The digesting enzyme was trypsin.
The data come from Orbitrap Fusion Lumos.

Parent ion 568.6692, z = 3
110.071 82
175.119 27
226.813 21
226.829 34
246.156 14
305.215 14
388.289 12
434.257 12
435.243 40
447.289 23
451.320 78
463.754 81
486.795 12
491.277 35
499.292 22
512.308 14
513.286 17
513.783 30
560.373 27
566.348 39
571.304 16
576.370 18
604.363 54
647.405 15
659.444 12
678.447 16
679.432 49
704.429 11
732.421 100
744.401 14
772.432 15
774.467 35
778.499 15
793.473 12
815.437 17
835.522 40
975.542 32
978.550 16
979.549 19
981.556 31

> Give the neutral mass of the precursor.
1702.986 Da = 3 × (m/z − 1.00728).

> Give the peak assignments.
ion	m/z
y1 +K[+304.2071]	451.320
y2 +D	566.348
y3 +L	679.432
y4 +V	778.499
y5 +G	835.522
y6²⁺ +H	486.795
b1 +[+304.2071]-E	434.257
b2 +G	491.277
b3 +L	604.363
b4 +Q	732.421
b5²⁺ +H	435.243
b6²⁺ +G	463.754
b7²⁺ +V	513.286
a3	576.370
a4	704.429
immonium H	110.071
cleaved tag	305.215

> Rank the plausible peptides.
[+304.2071]-EGLQHGVLDK[+304.2071], confident
Likely interfering peptide: [+304.2071]-AALVDHDNIK[+304.2071], charge 3, m/z 568.67; its peaks: b2 447.289, b3 560.373, b4 659.444, y3 678.447, b5 774.467, y4 793.473